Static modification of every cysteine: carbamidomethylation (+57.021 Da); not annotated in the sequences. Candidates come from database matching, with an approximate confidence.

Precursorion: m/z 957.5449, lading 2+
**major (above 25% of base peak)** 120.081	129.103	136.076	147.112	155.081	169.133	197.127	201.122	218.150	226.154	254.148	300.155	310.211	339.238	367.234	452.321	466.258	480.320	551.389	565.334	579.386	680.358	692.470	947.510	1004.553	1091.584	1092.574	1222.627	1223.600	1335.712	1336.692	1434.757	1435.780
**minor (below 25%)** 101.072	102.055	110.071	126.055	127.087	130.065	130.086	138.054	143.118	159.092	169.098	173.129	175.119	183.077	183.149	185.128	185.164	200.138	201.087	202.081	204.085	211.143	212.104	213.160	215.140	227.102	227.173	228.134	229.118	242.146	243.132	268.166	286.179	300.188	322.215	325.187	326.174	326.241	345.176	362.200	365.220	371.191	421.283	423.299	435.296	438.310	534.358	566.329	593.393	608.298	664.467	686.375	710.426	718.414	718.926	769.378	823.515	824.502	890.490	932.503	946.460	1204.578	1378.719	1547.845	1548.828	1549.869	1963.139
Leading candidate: GPVILVLMSGGPIDVTFAK
Confidence in the match: 99%
Mods: none | Elemental formula: C89H148N20O24S | Explained intensity: 71% | Bonds covered: 16 of 18 | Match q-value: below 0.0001 | Precursor neutral mass: 1913.075 Da
What each peak is:
  147.112 y1
  218.150 y2
  365.220 y3
  466.258 y4
  565.334 y5
  680.358 y6
  890.490 y8
  947.510 y9
  1004.553 y10
  1091.584 y11
  1222.627 y12
  1335.712 y13
  1434.757 y14
  1547.845 y15
  155.081 b2
  254.148 b3
  367.234 b4
  480.320 b5
  579.386 b6
  692.470 b7
  823.515 b8
  1549.869 b16
  129.103 y1-18
  130.086 y1-17
  200.138 y2-18
  201.122 y2-17
  127.087 a2
  226.154 a3
  339.238 a4
  452.321 a5
  551.389 a6
  169.133 PV-28 internal
  183.149 PI-28 internal
  185.164 VI-28 internal
  197.127 PV internal
  202.081 SGG internal
  211.143 PI internal
  212.104 GGP internal
  213.160 VI internal
  227.173 IL internal
  229.118 ID internal
  268.166 GPI internal
  310.211 PVI internal
  325.187 GGPI internal
  326.174 PID internal
  326.241 VIL internal
  423.299 PVIL internal
  120.081 imm F

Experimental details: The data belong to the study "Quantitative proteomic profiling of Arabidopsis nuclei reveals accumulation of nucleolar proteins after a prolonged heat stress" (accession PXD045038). The sample material stems from Arabidopsis thaliana. The sample: strain: Col-0; material: seedling nuclei; time: 15-day-old seedlings; medium: MS medium with 1% sucrose; extract: nuclear protein extract. Digestion was done with trypsin. Data acquired on Q Exactive Plus.